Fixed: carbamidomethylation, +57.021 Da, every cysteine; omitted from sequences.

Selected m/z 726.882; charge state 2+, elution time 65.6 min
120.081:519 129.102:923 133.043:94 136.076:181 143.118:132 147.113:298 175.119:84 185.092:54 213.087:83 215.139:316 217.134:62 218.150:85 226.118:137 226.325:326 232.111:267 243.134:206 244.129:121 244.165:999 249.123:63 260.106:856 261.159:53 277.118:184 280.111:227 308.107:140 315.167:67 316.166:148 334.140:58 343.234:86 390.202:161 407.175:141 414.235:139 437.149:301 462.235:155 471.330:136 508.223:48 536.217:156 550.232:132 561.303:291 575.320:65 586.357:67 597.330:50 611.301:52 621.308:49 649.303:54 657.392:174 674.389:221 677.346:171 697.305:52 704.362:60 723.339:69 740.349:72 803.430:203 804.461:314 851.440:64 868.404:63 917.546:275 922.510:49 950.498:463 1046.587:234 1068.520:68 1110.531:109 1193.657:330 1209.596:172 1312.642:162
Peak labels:
| m/z | ion |
|---|---|
| 147.113 | y1 |
| 244.165 | y2 |
| 343.234 | y3 |
| 471.330 | y4 |
| 586.357 | y5 |
| 657.392 | y6 |
| 804.461 | y7 |
| 917.546 | y8 |
| 1046.587 | y9 |
| 1193.657 | y10 |
| 597.330 | y10²⁺ |
| 677.346 | y11²⁺ |
| 260.106 | b2 |
| 407.175 | b3 |
| 536.217 | b4 |
| 649.303 | b5 |
| 1110.531 | b9 |
| 1209.596 | b10 |
| 129.102 | y1-H2O |
| 232.111 | a2 |
| 508.223 | a4 |
| 621.308 | a5 |
| 244.129 | int. DK |
| 249.123 | int. FE-CO |
| 261.159 | int. LF |
| 277.118 | int. FE |
| 280.111 | int. CF-CO |
| 308.107 | int. CF |
| 315.167 | int. ADK |
| 334.140 | int. FAD |
| 390.202 | int. FEL |
| 414.235 | int. ADKV |
| 437.149 | int. CFE |
| 462.235 | int. FADK |
| 550.232 | int. CFEL |
| 120.081 | F immonium |
| 133.043 | C(cam) immonium |
Suggested sequence: VCFELFADKVPK 0.99
Formula: C68H105N15O18S; Share of listed intensity explained: 69%; Backbone bonds with an ion: 11 of 11; Order not fixed by the main ion series: none
Probable second peptide in the scan: LEEMGFKDTDPDSKPFSLQETYEAK (4+, m/z 727.09): y2 218.150, b2 243.134, y5 611.301, y6 740.349, y7 868.404, y9 1068.520, y11 1312.642

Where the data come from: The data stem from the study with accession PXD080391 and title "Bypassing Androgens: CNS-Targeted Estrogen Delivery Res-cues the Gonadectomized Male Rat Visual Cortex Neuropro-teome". Organism of origin: Rattus norvegicus. Conditions of this sample: strain: Brown Norway; material: visual cortex; treatment: orchiectomy. Enzyme used for proteolysis: trypsin. Spectra from Orbitrap Exploris 480.